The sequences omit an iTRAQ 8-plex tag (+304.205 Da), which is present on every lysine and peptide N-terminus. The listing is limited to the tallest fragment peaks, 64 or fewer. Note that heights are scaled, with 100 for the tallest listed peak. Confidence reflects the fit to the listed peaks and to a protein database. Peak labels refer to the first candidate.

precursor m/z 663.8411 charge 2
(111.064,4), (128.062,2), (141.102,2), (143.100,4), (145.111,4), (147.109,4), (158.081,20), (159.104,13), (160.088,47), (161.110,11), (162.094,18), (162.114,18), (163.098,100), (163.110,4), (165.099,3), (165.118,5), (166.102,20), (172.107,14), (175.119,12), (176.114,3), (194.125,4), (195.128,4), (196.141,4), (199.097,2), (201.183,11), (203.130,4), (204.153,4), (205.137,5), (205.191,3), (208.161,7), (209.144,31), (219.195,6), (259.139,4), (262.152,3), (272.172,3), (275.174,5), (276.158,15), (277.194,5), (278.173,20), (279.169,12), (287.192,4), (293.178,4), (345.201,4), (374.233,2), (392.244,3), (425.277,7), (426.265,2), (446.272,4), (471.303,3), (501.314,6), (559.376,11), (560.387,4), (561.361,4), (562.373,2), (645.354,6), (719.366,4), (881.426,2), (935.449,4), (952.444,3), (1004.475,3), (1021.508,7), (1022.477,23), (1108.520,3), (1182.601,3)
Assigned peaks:
| m/z | ion |
|---|---|
| 175.119 | y1 |
| 446.272 | y4 |
| 719.366 | y7 |
| 935.449 | y9 |
| 392.244 | b1 |
| 881.426 | b6 |
| 952.444 | b7 |
| 259.139 | y2-NH3 |
Proposed sequence: SSEGSEAVTR
Reliability: 0.90
Mods: only the fixed ones
Elemental formula: C46[13C]7H91N16[15N]O22
Monoisotopic mass: 1325.6730 Da
Intensity explained: 6%
Precursor neutral mass: 1325.668 Da
Order taken from the database: S2-E3, G4-E6, V8-T9

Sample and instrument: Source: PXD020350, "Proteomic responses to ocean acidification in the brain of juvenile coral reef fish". Sample from Acanthochromis polyacanthus. Enzyme: trypsin. MS instrument: Q Exactive HF.